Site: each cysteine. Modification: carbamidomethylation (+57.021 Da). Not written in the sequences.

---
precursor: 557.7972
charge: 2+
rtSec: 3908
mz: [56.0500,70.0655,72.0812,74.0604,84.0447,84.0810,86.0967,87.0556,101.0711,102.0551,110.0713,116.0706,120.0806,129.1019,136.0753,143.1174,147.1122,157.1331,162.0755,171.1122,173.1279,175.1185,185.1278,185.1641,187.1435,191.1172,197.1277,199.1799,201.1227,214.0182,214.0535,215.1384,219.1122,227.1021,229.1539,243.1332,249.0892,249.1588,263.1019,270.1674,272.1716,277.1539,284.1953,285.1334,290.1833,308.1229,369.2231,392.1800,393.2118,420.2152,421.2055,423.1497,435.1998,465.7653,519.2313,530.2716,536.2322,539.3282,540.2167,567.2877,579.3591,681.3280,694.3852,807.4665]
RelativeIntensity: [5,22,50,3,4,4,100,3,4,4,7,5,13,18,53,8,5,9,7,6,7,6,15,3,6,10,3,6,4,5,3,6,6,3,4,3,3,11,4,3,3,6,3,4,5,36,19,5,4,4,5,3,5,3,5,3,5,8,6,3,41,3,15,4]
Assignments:
| m/z | ion |
|---|---|
| 86.0967 | imm(L/I) |
| 136.0753 | imm(Y) |
| 579.3591 | y5 |
| 308.1229 | b3 |
| 70.0655 | imm(P) |
| 369.2231 | y3 |
| 694.3852 | y6 |
| 249.1588 | YI-CO internal |
| 175.1185 | y1 |
| 277.1539 | YI internal |
| 536.2322 | b5 |
| 392.1800 | YID internal |
| 290.1833 | y5++ |
| 421.2055 | b4 |
| 393.2118 | a4 |
| 807.4665 | y7 |
| 272.1716 | y2 |
What it could be:
1. SGYIDPLPPR (99%)
Elemental formula: C51H79N13O15
Calculated mass: 1113.5819 Da
Mass error: -1.8 ppm
Bond coverage: 6 of 9
From protein: Glucose oxidase (CNAG_06081, J9W2F6)
Residues: 268-277
Protein's organism: Cryptococcus neoformans
Observed mass: 1113.580 Da
Order taken from the database: S1-Y3, P6-L7

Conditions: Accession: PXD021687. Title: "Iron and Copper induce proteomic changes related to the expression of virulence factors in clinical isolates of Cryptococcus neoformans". Organism of origin: Cryptococcus neoformans VNI. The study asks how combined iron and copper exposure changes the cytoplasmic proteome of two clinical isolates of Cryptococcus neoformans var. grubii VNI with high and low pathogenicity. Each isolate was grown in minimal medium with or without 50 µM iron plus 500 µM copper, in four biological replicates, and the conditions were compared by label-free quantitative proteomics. Recorded for this sample: strain: clinical isolate 2807 (VNI); material: cytoplasmic protein extract of yeast cells; medium: minimal medium. Digestion enzyme: trypsin. Acquired on Q Exactive HF.